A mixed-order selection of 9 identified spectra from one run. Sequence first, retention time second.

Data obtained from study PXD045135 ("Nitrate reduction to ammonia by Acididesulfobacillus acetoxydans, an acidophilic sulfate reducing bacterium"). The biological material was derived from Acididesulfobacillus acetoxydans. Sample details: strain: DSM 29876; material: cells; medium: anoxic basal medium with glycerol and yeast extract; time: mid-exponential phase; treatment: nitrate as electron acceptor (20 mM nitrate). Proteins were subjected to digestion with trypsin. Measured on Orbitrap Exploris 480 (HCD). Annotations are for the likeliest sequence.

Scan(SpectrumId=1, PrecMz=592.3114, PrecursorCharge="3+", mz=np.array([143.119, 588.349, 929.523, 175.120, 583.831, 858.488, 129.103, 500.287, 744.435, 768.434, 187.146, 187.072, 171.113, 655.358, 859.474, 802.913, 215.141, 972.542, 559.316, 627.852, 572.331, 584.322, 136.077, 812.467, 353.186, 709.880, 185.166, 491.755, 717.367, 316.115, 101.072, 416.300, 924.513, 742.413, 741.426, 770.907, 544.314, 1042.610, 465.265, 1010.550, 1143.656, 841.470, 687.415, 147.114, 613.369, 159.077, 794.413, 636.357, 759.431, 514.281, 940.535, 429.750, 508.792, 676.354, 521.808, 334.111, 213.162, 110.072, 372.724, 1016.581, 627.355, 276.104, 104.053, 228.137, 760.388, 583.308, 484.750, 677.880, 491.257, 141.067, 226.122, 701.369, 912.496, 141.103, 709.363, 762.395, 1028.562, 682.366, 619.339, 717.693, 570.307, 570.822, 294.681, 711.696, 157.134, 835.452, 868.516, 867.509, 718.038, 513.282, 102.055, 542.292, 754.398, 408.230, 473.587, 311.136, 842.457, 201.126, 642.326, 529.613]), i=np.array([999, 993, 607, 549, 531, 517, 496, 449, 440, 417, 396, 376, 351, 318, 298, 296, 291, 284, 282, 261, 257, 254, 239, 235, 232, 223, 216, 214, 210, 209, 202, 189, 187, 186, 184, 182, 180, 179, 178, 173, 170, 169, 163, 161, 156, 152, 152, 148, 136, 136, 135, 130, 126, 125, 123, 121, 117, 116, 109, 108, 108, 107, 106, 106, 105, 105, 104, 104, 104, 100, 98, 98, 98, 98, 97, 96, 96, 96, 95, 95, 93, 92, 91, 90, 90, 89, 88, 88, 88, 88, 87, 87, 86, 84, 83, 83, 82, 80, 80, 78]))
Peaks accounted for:
| m/z | ion |
|---|---|
| 175.120 | y1 +R |
| 416.300 | y3 +LK |
| 588.349 | y5 +GD |
| 294.681 | y5++ |
| 687.415 | y6 +V |
| 744.435 | y7 +G |
| 372.724 | y7++ |
| 858.488 | y8 +N |
| 429.750 | y8++ |
| 929.523 | y9 +A |
| 465.265 | y9++ |
| 1042.610 | y10 +L |
| 521.808 | y10++ |
| 1143.656 | y11 +T |
| 572.331 | y11++ |
| 636.357 | y12++ +Q |
| 709.880 | y13++ +M[Oxidation] |
| 802.913 | y15++ +GE |
| 171.113 | b2 +GL |
| 228.137 | b3 +G |
| 841.470 | y8-NH3 |
| 912.496 | y9-NH3 |
| 627.355 | y12-H2O++ |
| 627.852 | y12-NH3++ |
| 677.880 | y13-CH4SO++ |
| 701.369 | y13-NH3++ |
| 143.119 | a2 |
| 334.111 | internal GEM[Oxidation] |
| 101.072 | immonium Q |
| 102.055 | immonium E |
| 104.053 | immonium M |
Proposed sequence: GLGEM[Oxidation]QTLANGVGDLKR - 99%
Probably mixed in: EIQAQIPEVR [z=2] - y4 500.287, y5 613.369, y6 741.426, y7 812.467
Elution time: 19.4 minutes

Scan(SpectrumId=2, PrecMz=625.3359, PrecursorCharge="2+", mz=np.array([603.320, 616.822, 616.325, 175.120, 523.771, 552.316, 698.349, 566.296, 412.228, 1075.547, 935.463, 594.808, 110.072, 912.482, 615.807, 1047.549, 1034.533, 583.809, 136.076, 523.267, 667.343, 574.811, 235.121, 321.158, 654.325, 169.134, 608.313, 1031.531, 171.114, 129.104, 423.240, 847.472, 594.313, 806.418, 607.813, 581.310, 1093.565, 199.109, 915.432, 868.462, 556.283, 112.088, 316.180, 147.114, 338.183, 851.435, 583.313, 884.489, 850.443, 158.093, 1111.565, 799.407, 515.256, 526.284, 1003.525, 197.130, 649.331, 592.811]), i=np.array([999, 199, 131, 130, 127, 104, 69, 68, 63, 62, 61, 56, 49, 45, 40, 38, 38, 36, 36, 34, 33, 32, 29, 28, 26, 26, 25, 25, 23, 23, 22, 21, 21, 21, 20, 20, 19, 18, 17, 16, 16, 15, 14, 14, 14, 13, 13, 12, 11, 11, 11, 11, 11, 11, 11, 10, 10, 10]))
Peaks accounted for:
| m/z | ion |
|---|---|
| 175.120 | y1 +R |
| 338.183 | y2 +Y |
| 552.316 | y4 +TL |
| 667.343 | y5 +D |
| 412.228 | y6++ +R |
| 526.284 | y8++ +VE |
| 574.811 | y9++ +P |
| 199.109 | b2 +TP |
| 698.349 | b6 |
| 799.407 | b7 +T |
| 912.482 | b8 +L |
| 1075.547 | b9 +Y |
| 158.093 | y1-NH3 |
| 321.158 | y2-NH3 |
| 649.331 | y5-H2O |
| 806.418 | y6-NH3 |
| 935.463 | y7-NH3 |
| 1034.533 | y8-NH3 |
| 566.296 | b5-NH3 |
| 171.114 | a2 |
| 884.489 | a8 |
| 1047.549 | a9 |
| 616.325 | p-H2O++ |
| 616.822 | p-NH3++ |
| 169.134 | internal PV-CO |
| 197.130 | internal PV |
| 112.088 | immonium R-NH3 |
| 136.076 | immonium Y |
Proposed sequence: TPVERDTLYR - 99%
Elution time: 10.3 minutes

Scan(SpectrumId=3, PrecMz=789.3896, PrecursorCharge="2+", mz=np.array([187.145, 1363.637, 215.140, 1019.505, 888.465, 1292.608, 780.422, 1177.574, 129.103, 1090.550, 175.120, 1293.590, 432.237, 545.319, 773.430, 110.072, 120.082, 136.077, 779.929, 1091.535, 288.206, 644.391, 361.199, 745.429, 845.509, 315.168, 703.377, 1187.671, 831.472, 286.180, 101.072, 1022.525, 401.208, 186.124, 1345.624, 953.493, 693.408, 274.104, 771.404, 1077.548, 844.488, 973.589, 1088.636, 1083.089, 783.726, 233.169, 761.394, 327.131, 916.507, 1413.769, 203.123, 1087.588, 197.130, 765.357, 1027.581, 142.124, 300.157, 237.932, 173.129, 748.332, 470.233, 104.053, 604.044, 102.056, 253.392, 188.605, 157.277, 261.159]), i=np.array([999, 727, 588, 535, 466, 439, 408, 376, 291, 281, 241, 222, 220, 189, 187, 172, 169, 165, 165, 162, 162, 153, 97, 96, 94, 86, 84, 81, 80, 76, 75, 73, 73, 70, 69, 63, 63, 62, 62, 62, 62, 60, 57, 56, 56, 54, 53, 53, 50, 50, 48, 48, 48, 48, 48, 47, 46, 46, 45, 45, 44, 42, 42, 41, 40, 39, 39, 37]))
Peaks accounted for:
| m/z | ion |
|---|---|
| 175.120 | y1 +R |
| 361.199 | y2 +W |
| 432.237 | y3 +A |
| 545.319 | y4 +I |
| 644.391 | y5 +V |
| 773.430 | y6 +E |
| 888.465 | y7 +D |
| 1019.505 | y8 +M |
| 1090.550 | y9 +A |
| 1177.574 | y10 +S |
| 1292.608 | y11 +D |
| 1363.637 | y12 +A |
| 215.140 | b2 +TL |
| 286.180 | b3 +A |
| 401.208 | b4 +D |
| 1345.624 | y12-H2O |
| 197.130 | b2-H2O |
| 470.233 | b5-H2O |
| 187.145 | a2 |
| 274.104 | internal ADS |
| 300.157 | internal LAD |
| 102.056 | immonium E |
| 104.053 | immonium M |
Proposed sequence: TLADSAMDEVIAWR - 99%
Elution time: 37.9 minutes

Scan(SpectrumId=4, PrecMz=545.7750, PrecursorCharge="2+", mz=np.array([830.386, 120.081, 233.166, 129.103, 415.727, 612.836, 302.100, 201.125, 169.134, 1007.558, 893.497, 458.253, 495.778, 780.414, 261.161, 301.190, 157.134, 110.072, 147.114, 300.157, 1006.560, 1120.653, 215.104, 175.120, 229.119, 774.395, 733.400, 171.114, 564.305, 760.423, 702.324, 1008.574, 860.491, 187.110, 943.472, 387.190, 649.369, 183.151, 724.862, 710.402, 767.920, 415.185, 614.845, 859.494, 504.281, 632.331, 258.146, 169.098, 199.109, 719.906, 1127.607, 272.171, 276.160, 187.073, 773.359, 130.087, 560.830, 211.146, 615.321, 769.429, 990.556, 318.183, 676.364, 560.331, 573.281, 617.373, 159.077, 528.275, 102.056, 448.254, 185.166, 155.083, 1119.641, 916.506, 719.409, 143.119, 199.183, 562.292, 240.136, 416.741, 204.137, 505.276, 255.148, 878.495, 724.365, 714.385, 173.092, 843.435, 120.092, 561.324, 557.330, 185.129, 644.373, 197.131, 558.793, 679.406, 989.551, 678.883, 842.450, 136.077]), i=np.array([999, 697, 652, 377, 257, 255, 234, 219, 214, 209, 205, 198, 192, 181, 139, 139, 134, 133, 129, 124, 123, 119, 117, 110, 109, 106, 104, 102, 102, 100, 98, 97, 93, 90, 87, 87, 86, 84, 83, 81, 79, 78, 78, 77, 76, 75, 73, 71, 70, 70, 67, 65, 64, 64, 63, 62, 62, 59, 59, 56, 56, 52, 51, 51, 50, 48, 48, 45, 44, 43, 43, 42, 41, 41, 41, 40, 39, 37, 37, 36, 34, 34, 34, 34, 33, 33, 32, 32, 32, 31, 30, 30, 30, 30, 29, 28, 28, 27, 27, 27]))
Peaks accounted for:
| m/z | ion |
|---|---|
| 175.120 | y1 +R |
| 272.171 | y2 +P |
| 458.253 | y3 +W |
| 573.281 | y4 +D |
| 702.324 | y5 +E |
| 773.359 | y6 +A |
| 387.190 | y6++ |
| 830.386 | y7 +G |
| 943.472 | y8 +L |
| 261.161 | b2 +FL |
| 318.183 | b3 +G |
| 255.148 | y2-NH3 |
| 233.166 | a2 |
| 102.056 | immonium E |
| 120.081 | immonium F |
Proposed sequence: FLGAEDWPR - 99%
Probably mixed in: VDADILFVKQVEEK [z=3] - y1 147.114, b2 215.104, y5 632.331, y6 760.423, y7 859.494, y8 1006.560, y9 1119.641
Elution time: 27.5 minutes

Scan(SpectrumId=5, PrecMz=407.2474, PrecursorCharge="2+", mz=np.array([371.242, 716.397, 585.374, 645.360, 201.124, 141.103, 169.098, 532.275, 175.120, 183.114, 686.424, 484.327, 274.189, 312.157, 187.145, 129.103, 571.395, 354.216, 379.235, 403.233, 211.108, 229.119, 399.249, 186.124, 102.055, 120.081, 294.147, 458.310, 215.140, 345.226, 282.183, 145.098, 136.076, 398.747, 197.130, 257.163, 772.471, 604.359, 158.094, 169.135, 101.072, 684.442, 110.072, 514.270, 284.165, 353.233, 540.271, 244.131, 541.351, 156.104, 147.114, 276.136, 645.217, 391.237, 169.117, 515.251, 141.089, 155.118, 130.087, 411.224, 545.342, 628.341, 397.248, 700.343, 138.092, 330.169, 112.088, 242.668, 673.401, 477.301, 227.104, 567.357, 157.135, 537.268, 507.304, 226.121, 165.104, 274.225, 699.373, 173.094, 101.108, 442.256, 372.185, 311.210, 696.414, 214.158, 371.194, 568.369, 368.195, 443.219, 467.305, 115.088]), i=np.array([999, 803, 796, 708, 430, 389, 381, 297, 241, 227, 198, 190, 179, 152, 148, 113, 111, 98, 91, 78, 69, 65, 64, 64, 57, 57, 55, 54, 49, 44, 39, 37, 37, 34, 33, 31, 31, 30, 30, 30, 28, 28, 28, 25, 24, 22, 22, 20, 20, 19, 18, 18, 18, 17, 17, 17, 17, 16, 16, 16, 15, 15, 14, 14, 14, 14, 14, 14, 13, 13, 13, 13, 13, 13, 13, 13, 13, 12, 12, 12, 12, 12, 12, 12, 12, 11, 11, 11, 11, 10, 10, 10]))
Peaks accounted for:
| m/z | ion |
|---|---|
| 175.120 | y1 +R |
| 274.189 | y2 +V |
| 371.242 | y3 +P |
| 484.327 | y4 +L |
| 242.668 | y4++ |
| 585.374 | y5 +T |
| 684.442 | y6 +V |
| 229.119 | b2 +EV |
| 330.169 | b3 +T |
| 158.094 | y1-NH3 |
| 257.163 | y2-NH3 |
| 353.233 | y3-H2O |
| 354.216 | y3-NH3 |
| 211.108 | b2-H2O |
| 312.157 | b3-H2O |
| 102.055 | a1 |
| 201.124 | a2 |
| 169.135 | internal PV-CO |
| 187.145 | internal TL-CO |
| 197.130 | internal PV |
| 215.140 | internal TL |
| 112.088 | immonium R-NH3 |
Proposed sequence: EVTLPVR - 99%
Elution time: 15.9 minutes

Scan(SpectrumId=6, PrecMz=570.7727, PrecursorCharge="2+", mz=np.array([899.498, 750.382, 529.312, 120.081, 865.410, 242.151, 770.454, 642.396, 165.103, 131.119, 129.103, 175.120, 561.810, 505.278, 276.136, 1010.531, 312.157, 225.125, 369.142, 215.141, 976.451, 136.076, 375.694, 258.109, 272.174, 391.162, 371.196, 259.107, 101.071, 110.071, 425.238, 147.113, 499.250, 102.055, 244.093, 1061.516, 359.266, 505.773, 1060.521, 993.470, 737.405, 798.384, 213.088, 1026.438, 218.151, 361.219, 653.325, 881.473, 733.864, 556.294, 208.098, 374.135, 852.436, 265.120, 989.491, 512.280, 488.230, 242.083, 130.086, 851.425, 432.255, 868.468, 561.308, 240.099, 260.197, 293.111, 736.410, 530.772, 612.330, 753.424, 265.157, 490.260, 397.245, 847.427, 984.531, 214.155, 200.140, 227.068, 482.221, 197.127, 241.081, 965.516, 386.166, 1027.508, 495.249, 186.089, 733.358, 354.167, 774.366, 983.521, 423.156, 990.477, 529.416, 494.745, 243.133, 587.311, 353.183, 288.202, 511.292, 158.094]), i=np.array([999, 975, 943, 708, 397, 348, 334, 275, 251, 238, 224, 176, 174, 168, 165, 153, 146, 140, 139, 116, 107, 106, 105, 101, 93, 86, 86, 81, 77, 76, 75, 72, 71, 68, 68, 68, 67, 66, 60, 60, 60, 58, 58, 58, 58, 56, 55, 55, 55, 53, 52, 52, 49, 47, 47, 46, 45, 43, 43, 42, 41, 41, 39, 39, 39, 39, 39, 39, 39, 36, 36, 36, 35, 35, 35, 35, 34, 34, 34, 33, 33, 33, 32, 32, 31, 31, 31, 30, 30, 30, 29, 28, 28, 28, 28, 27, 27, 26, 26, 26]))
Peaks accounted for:
| m/z | ion |
|---|---|
| 175.120 | y1 +R |
| 361.219 | y3 +SV |
| 490.260 | y4 +E |
| 653.325 | y5 +Y |
| 750.382 | y6 +P |
| 375.694 | y6++ |
| 865.410 | y7 +D |
| 993.470 | y8 +Q |
| 276.136 | b2 +FQ |
| 391.162 | b3 +D |
| 158.094 | y1-NH3 |
| 733.358 | y6-NH3 |
| 976.451 | y8-NH3 |
| 488.230 | y8-H2O++ |
| 259.107 | b2-NH3 |
| 374.135 | b3-NH3 |
| 101.071 | immonium Q |
| 102.055 | immonium E |
| 120.081 | immonium F |
| 136.076 | immonium Y |
Proposed sequence: FQDPYESVR - 99%
Probably mixed in: LQEQLPSGIR [z=2] - b2 242.151, y2 288.202, b3 371.196, y4 432.255, b4 499.250, y5 529.312, y6 642.396, y7 770.454, y8 899.498
Elution time: 18.3 minutes

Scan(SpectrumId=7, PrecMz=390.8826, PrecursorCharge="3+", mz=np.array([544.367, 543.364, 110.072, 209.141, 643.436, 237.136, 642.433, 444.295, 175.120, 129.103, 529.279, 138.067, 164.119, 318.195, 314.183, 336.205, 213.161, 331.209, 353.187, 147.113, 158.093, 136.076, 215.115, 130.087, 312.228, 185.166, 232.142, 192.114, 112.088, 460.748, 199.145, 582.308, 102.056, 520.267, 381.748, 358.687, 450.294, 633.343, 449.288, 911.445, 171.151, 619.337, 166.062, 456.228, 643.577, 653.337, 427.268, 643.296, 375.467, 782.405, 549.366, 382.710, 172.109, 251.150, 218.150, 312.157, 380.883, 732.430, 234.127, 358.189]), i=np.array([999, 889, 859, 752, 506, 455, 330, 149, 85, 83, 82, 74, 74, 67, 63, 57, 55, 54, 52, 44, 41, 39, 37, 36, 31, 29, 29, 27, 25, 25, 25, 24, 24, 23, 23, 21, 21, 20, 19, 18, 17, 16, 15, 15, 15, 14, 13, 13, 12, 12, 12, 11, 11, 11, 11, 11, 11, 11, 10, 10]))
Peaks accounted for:
| m/z | ion |
|---|---|
| 147.113 | y1 +K |
| 460.748 | y7++ |
| 529.279 | y8++ +H |
| 353.187 | y8+++ |
| 251.150 | b2 +LH |
| 633.343 | b5 +RPE |
| 732.430 | b6 +V |
| 129.103 | y1-H2O |
| 130.087 | y1-NH3 |
| 520.267 | y4-H2O |
| 102.056 | immonium E |
| 110.072 | immonium H |
| 112.088 | immonium R-NH3 |
| 136.076 | immonium Y |
Proposed sequence: LHRPEVYEK - 99%
Probably mixed in: HVVIVGR [z=2] - y1 175.120, y2 232.142, b2 237.136, y3 331.209, b3 336.205, y4 444.295, b4 449.288, y5 543.364, y6 642.433
Elution time: 7.5 minutes

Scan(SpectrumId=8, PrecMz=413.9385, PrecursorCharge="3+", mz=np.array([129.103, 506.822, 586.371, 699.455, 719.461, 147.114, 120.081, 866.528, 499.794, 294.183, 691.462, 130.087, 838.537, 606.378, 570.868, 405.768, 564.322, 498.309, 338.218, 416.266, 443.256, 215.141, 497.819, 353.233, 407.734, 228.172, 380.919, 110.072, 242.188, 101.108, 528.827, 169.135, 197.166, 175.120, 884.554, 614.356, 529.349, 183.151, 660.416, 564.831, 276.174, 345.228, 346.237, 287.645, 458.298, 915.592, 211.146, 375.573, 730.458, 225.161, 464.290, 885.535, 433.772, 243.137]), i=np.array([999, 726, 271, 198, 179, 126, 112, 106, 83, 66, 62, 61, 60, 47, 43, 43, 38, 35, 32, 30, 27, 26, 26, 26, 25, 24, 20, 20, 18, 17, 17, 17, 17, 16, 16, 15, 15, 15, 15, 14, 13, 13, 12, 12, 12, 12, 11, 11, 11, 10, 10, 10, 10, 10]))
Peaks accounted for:
| m/z | ion |
|---|---|
| 147.114 | y1 +K |
| 294.183 | y2 +F |
| 464.290 | y4 +GL |
| 660.416 | y6 +PV |
| 915.592 | y8 +VR |
| 458.298 | y8++ |
| 506.822 | y9++ +P |
| 338.218 | y9+++ |
| 570.868 | y10++ +K |
| 380.919 | y10+++ |
| 228.172 | b2 +VK |
| 129.103 | y1-H2O |
| 130.087 | y1-NH3 |
| 276.174 | y2-H2O |
| 498.309 | y9-NH3++ |
| 211.146 | b2-NH3 |
| 353.233 | internal PVR |
| 606.378 | internal PVRPVG |
| 101.108 | immonium K |
| 120.081 | immonium F |
Proposed sequence: VKPVRPVGLFK - 99%
Probably mixed in: KLGLALGR [z=2] - y1 175.120, b2 242.188, y3 345.228, y4 416.266, y5 529.349, y6 586.371, y7 699.455
Elution time: 14.2 minutes

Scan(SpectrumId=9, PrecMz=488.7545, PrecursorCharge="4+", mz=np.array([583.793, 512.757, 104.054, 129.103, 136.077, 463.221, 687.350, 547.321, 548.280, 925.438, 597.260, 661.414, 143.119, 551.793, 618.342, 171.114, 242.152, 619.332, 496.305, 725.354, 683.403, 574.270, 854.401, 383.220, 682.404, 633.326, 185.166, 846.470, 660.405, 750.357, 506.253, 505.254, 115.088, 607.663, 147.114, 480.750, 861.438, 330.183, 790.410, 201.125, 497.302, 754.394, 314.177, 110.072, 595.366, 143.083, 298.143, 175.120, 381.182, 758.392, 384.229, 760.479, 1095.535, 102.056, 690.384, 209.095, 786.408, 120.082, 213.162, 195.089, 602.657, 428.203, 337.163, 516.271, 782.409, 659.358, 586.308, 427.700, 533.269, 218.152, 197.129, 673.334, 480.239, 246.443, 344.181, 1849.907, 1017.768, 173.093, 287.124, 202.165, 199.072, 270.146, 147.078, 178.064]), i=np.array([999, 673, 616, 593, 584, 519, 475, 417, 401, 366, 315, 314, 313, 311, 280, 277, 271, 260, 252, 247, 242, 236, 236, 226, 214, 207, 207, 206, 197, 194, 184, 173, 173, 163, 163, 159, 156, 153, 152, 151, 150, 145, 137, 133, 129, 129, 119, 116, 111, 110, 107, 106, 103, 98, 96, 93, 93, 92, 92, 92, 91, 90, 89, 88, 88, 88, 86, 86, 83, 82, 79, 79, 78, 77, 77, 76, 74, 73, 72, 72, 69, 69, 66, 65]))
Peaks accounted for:
| m/z | ion |
|---|---|
| 147.114 | y1 +K |
| 381.182 | y3 +M[Oxidation]S |
| 597.260 | y5 +TD |
| 725.354 | y6 +K |
| 854.401 | y7 +E |
| 427.700 | y7++ |
| 925.438 | y8 +A |
| 463.221 | y8++ |
| 512.757 | y9++ +V |
| 1095.535 | y10 +A |
| 548.280 | y10++ |
| 583.793 | y11++ +A |
| 633.326 | y12++ +V |
| 754.394 | y14++ +EL |
| 607.663 | y17+++ +NKA |
| 574.270 | b5 |
| 687.350 | b6 +L |
| 344.181 | b6++ |
| 129.103 | y1-H2O |
| 861.438 | y8-CH4SO |
| 551.793 | y11-CH4SO++ |
| 428.203 | b4-NH3 |
| 659.358 | a6 |
| 242.152 | internal VAA |
| 102.056 | immonium E |
| 104.054 | immonium M |
Proposed sequence: MNKAELVAAVAEKTDM[Oxidation]SK - 99%
Probably mixed in: GHAAPALYSVLAHR [z=3] - y1 175.120, b2 195.089, b4 337.163, y3 383.220, y4 496.305, b6 505.254, b7 618.342, y6 682.404
Elution time: 20.2 minutes